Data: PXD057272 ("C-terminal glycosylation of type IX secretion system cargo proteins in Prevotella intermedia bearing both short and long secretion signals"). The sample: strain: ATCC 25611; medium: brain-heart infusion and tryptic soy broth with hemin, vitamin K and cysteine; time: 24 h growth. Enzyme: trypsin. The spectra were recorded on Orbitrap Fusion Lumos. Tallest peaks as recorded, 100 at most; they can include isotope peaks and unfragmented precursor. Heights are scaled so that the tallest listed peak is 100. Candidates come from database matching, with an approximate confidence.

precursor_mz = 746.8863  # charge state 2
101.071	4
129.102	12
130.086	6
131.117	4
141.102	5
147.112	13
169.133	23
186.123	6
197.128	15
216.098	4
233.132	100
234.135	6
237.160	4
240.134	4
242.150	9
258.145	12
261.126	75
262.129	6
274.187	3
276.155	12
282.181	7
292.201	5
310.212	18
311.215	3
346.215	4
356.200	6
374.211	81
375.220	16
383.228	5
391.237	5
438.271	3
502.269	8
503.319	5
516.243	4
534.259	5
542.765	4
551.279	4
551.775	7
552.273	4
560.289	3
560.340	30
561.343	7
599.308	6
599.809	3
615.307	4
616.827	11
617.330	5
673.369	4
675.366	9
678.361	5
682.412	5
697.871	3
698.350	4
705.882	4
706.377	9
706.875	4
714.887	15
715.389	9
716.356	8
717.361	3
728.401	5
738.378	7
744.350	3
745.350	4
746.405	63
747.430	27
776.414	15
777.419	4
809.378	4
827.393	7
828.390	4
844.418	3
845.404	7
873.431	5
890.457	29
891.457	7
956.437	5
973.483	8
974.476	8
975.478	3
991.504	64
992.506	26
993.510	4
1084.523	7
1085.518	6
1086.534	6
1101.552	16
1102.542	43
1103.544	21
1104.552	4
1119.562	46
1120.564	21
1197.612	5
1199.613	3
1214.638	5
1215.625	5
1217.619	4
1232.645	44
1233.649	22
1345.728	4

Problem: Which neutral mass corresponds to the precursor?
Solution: The expression (m/z − 1.00728) × 2 evaluates to 1491.758 Da.

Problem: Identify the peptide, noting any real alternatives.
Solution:
- M[Oxidation]LLQTNTDGKVEK (confidence 99%)

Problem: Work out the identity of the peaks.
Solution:
imm Q	101.071
y1-H2O	129.102
y1-NH3	130.086
y1	147.112
internal GK	186.123
b2-CH4SO	197.128
internal TN	216.098
a2	233.132
a2 isotope	234.135
internal LQ	242.150
y2-H2O	258.145
b2	261.126
b2 isotope	262.129
y2	276.155
b3-CH4SO	310.212
b3-CH4SO isotope	311.215
a3	346.215
b3-H2O	356.200
b3	374.211
y3	375.220
b4-CH4SO	438.271
b4	502.269
y4	503.319
y10-H2O²⁺	551.279
y10-NH3²⁺	551.775
y10-NH3²⁺ isotope	552.273
y10²⁺	560.289
y5	560.340
y5 isotope	561.343
y11²⁺	616.827
y11²⁺ isotope	617.330
y12²⁺	673.369
y6	675.366
precursor-CH4SO²⁺	714.887
precursor-CH4SO²⁺ isotope	715.389
precursor-NH3²⁺	738.378
y7	776.414
y7 isotope	777.419
y8-NH3	873.431
y8	890.457
y8 isotope	891.457
y9	991.504
y9 isotope	992.506
y9 2nd isotope	993.510
y10-H2O	1101.552
y10-NH3	1102.542
y10-NH3 isotope	1103.544
y10-NH3 2nd isotope	1104.552
y10	1119.562
y10 isotope	1120.564
b11-H2O	1199.613
y11-H2O	1214.638
y11-NH3	1215.625
b11	1217.619
y11	1232.645
y11 isotope	1233.649
y12	1345.728

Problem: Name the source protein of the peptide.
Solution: DUF4412 domain-containing protein (CTI16_10410, A0A2G8I1T1), residues 106 to 118 (other genes whose proteins hold it: 12).